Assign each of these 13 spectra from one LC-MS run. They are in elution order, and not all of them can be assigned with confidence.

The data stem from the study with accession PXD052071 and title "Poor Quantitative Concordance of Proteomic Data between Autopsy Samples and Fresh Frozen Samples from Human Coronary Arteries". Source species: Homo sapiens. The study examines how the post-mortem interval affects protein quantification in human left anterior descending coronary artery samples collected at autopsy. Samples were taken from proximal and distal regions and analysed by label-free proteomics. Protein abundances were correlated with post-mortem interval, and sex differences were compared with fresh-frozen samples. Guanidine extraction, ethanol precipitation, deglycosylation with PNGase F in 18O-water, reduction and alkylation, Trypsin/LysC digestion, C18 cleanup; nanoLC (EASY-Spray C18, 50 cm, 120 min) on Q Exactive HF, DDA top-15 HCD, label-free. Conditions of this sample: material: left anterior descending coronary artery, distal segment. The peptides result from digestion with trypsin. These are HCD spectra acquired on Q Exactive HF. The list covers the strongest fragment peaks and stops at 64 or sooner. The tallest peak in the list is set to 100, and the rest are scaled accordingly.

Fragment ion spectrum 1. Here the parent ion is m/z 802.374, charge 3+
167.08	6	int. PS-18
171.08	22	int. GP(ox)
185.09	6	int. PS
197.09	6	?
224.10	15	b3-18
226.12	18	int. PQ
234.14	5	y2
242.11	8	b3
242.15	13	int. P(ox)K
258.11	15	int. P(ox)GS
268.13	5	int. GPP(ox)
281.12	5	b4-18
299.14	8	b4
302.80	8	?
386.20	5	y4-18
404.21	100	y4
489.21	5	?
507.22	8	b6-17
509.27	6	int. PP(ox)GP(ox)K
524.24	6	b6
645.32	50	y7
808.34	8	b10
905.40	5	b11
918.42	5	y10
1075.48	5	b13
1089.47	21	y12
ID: GPSGPQGP(ox)GGPP(ox)GP(ox)KGNSGEP(ox)GAP(ox)GSK
Probability: 15%
Close rivals: GPSGPQGP(ox)GGP(ox)P(ox)GPKGNSGEP(ox)GAP(ox)GSK (prob. 10%)

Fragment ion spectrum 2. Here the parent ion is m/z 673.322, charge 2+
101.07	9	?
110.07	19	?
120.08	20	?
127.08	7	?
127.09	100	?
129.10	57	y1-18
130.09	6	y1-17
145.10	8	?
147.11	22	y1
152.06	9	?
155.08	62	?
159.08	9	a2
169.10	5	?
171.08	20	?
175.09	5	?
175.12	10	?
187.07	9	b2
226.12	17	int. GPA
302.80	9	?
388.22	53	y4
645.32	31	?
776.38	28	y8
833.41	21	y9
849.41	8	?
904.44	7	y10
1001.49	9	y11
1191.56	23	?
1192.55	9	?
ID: GETGPAGPAGYP(ox)GAK
Probability: 70%

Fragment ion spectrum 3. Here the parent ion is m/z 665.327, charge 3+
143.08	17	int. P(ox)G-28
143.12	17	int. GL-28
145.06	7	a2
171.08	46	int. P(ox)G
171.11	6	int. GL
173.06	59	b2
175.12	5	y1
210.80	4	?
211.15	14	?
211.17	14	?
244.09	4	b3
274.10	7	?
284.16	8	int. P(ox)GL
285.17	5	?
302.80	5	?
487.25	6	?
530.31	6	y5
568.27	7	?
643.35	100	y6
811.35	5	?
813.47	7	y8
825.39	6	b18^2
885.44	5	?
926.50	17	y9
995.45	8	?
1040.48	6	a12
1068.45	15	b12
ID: DGAP(ox)GRP(ox)GAP(ox)GSP(ox)GLP(ox)GQIGR
Probability: 35%

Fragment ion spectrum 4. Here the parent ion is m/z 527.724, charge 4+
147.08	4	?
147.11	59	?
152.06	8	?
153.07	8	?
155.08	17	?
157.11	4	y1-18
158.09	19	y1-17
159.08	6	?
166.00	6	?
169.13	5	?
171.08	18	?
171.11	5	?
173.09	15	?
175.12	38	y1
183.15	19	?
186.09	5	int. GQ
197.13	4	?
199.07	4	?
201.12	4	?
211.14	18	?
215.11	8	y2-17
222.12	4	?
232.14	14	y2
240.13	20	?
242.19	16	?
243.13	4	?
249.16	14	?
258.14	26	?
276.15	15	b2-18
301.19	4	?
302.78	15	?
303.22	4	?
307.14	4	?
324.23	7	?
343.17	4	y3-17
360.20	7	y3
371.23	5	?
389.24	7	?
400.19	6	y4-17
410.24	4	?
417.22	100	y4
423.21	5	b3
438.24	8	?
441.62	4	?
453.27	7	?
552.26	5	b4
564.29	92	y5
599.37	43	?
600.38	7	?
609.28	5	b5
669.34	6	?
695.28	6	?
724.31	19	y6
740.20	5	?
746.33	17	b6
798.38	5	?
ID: RHEEGHM(ox)LN(deam)C(cam)TC(cam)FGQGR via the M+2 peak
Probability: 85%

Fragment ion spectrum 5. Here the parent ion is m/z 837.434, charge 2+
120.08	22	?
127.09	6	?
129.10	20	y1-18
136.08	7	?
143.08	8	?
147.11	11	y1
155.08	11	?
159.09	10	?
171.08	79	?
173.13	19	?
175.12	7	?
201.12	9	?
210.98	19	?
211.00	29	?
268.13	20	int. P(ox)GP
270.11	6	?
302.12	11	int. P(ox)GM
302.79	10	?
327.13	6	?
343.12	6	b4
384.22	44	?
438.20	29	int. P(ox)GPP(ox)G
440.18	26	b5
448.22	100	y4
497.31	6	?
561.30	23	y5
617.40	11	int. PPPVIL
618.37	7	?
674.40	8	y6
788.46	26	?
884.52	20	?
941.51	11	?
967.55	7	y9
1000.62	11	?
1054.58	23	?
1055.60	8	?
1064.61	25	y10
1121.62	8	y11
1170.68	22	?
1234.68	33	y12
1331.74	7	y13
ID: GDP(ox)GPP(ox)GPPPVILP(ox)GMK
Probability: 65%
Close rivals: GDP(ox)GPP(ox)GPPPVILPGM(ox)K (prob. 5%)

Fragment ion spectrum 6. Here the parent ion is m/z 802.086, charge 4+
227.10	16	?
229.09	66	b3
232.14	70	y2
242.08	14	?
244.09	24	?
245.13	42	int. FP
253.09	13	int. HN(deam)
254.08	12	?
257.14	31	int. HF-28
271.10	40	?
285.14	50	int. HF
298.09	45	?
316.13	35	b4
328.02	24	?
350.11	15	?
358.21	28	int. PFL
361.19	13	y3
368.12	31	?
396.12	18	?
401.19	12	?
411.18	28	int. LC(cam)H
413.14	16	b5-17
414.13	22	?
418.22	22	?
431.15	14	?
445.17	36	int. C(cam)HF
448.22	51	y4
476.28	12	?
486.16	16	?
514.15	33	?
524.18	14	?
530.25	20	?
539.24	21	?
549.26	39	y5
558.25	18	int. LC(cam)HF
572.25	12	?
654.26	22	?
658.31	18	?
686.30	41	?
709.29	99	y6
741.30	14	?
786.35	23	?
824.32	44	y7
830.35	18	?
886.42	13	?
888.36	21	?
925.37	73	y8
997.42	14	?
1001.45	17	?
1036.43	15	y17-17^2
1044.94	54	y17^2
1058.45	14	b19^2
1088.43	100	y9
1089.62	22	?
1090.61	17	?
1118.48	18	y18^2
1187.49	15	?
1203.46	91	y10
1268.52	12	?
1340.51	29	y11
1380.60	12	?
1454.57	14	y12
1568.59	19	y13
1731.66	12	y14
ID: GGNSNGALC(cam)HFPFLYNNHN(deam)YTDC(cam)TSEGR via the M+2 peak
Probability: 90%

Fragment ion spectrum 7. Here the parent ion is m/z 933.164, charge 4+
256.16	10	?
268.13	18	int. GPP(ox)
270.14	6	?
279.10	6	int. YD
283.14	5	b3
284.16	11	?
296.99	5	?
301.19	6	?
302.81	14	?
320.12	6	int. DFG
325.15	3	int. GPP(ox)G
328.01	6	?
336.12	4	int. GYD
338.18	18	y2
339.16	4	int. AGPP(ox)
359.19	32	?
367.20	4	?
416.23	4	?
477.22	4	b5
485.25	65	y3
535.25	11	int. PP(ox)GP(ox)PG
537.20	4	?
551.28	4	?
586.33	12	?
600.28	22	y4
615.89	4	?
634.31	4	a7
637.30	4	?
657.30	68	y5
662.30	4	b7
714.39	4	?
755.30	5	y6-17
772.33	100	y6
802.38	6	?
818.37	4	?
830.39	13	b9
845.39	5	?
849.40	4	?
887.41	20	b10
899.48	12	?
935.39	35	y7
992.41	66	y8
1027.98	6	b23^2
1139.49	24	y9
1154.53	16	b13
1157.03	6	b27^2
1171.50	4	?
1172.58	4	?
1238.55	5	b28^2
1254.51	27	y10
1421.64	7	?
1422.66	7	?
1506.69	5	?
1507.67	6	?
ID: GPQGHQGPAGPP(ox)GP(ox)PGP(ox)P(ox)GPPGVSGGGYDFGYDGDFYR
Probability: 10%
Close rivals: GPQGHQGPAGP(ox)PGPP(ox)GP(ox)P(ox)GPPGVSGGGYDFGYDGDFYR (prob. 10%); GPQGHQGPAGP(ox)PGP(ox)PGPP(ox)GPP(ox)GVSGGGYDFGYDGDFYR (prob. 10%)

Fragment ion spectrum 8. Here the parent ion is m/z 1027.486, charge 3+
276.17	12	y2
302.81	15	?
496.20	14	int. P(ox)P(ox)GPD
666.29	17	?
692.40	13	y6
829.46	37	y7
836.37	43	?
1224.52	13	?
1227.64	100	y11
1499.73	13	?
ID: GFP(ox)GP(ox)P(ox)GPDGLPGSM(ox)GPP(ox)GTPSVDHGFLVTR
Probability: 5%
Close rivals: GFP(ox)GPP(ox)GP(ox)DGLPGSM(ox)GPP(ox)GTPSVDHGFLVTR (prob. 5%); GFP(ox)GP(ox)P(ox)GPDGLP(ox)GSM(ox)GPPGTPSVDHGFLVTR (prob. 5%); GFP(ox)GPP(ox)GP(ox)DGLP(ox)GSM(ox)GPPGTPSVDHGFLVTR (prob. 5%)

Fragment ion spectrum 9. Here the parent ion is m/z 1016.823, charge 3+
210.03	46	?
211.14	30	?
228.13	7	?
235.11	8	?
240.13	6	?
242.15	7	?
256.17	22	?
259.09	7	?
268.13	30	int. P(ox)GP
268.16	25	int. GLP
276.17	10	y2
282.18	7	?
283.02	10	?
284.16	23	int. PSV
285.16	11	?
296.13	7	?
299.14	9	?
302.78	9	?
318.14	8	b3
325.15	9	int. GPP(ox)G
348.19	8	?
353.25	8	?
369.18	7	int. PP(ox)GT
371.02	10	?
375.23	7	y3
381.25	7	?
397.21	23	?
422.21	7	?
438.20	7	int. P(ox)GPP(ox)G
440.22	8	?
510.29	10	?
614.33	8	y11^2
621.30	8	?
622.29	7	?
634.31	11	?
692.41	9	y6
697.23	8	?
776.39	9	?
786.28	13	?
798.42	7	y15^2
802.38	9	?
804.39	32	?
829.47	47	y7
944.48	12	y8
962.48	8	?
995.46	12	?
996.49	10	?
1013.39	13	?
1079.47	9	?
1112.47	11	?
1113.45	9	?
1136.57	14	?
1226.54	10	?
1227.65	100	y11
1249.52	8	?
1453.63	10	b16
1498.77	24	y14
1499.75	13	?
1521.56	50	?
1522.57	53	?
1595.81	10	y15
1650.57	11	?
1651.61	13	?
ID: GFP(ox)GPP(ox)GPDGLPGSMGPP(ox)GTPSVDHGFLVTR
Probability: 15%
Close rivals: GFP(ox)GPPGPDGLP(ox)GSMGPP(ox)GTPSVDHGFLVTR (prob. 15%)

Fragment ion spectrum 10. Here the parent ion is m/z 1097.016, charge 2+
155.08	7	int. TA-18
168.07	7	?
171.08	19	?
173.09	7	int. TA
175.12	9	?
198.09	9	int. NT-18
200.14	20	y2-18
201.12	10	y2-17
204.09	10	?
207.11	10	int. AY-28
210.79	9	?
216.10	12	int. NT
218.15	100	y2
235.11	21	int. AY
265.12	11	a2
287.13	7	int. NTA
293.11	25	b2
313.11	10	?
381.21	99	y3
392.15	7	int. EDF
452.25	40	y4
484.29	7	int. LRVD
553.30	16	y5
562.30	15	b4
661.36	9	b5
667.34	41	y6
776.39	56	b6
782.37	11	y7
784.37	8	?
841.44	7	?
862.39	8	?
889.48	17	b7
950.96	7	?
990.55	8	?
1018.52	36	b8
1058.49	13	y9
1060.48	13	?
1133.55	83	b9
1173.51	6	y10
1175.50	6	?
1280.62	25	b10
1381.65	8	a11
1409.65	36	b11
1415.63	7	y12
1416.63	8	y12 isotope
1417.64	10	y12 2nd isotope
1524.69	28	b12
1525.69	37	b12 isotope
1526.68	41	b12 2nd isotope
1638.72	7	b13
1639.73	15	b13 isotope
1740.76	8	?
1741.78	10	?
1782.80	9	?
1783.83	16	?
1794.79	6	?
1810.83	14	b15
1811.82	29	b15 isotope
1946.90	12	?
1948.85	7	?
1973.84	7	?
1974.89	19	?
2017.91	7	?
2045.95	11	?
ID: YELRVDLEDFEN(deam)NTAYAK via the M+2 peak
Probability: 90%

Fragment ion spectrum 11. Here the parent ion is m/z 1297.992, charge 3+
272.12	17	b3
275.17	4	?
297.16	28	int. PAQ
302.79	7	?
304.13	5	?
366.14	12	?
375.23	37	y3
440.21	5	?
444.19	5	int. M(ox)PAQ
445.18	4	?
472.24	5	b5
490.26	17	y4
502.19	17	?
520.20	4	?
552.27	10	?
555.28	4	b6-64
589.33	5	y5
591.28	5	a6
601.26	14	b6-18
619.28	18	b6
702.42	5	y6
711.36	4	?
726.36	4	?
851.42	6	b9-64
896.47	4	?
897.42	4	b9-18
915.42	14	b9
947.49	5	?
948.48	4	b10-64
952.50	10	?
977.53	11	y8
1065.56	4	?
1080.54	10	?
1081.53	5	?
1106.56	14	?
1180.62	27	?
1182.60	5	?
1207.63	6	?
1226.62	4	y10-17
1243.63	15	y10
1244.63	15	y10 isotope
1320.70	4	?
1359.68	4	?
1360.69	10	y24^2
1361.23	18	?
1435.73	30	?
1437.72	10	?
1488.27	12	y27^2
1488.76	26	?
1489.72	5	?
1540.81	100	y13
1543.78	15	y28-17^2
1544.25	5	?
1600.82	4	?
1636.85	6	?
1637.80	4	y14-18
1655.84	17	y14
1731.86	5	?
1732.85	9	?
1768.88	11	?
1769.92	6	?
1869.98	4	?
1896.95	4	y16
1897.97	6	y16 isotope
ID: GVN(deam)VTM(ox)PAQPGTPPLSSTQLQIDPSLHEFQLVDLSR via the M+2 peak
Probability: 90%

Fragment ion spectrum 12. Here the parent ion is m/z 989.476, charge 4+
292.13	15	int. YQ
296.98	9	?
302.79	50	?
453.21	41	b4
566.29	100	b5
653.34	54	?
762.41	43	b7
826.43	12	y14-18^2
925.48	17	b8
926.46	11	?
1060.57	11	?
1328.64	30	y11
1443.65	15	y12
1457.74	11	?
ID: VSEHIPVYQQEENQTDVWTLLN(deam)GSKDDFLIYDR via the M+2 peak
Probability: 55%

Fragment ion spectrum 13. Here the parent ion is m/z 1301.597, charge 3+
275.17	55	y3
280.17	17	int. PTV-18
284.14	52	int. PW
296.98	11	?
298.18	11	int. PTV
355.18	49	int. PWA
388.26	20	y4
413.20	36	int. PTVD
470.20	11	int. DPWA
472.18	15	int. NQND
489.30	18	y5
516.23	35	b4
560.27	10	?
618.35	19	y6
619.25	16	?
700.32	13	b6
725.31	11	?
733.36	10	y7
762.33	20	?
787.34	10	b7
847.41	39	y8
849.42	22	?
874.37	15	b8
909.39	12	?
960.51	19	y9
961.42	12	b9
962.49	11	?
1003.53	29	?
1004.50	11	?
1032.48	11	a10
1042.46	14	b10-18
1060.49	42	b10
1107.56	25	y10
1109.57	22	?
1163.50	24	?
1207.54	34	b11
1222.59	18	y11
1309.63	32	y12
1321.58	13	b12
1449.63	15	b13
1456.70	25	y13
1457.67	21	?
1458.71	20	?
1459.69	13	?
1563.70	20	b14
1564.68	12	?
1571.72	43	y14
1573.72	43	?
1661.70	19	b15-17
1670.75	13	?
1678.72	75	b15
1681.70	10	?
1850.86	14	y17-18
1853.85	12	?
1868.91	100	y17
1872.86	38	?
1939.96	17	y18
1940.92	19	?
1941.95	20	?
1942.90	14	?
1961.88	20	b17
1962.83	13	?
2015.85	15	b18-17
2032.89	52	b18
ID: KEEEPSSSSVFNQNDPWAPTVDFSDFINN(deam)ETIAGK via the M+2 peak
Probability: 85%
Close rivals: KEEEPSSSSVFNQNDPWAPTVDFSDFIN(deam)NETIAGK via the M+2 peak (prob. 5%)